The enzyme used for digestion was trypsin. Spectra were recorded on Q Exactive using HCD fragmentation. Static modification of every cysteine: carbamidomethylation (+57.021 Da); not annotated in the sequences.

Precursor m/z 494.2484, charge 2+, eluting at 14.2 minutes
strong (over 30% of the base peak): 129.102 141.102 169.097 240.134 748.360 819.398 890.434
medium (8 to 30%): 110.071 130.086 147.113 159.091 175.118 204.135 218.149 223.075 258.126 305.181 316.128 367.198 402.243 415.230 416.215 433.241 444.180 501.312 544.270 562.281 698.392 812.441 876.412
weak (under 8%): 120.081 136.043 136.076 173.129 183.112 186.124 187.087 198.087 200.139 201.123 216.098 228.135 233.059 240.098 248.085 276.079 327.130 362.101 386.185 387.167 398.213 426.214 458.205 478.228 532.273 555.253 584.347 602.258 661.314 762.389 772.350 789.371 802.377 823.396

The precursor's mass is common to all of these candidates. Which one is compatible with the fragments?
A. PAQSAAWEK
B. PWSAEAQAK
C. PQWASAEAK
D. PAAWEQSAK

Choice D (PAAWEQSAK). The b and y ions that match come to 4 for A, 3 for B, 4 for C and 12 for D.

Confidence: 0.99
Ion assignments:
ion	m/z
y1-H2O	129.102
y1-NH3	130.086
a2	141.102
y1	147.113
immonium W	159.091
b2	169.097
QS-H2O internal	198.087
y2-H2O	200.139
y2-NH3	201.123
QS internal	216.098
y2	218.149
b3	240.134
AW internal	258.126
y3	305.181
WE internal	316.128
AWE internal	387.167
y4-H2O	415.230
y4-NH3	416.215
b4	426.214
y4	433.241
AAWE internal	458.205
y5-H2O	544.270
b5	555.253
y5	562.281
y6	748.360
y7-NH3	802.377
y7	819.398
y8	890.434